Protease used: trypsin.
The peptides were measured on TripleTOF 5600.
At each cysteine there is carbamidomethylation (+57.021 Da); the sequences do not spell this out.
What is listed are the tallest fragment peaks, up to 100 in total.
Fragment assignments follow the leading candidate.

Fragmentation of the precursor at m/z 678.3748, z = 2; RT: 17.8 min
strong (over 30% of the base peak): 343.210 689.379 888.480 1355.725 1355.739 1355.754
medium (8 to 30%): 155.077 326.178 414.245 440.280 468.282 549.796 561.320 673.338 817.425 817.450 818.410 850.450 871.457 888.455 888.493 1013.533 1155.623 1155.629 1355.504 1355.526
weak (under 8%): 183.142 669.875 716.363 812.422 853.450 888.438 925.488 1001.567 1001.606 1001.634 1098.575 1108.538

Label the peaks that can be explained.
  326.18 y3-NH3
  343.21 y3
  414.25 y4
  468.28 b5
  549.80 y10 2+
  561.32 y5
  689.38 y6
  817.43 y7
  871.46 y8-NH3
  888.48 y8
  925.49 b9-NH3
  1001.57 y9
  1013.53 b10
  1155.63 y11
  1355.74 parent

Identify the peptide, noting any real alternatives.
{"VTGPIAQQFAPAR": "99%"}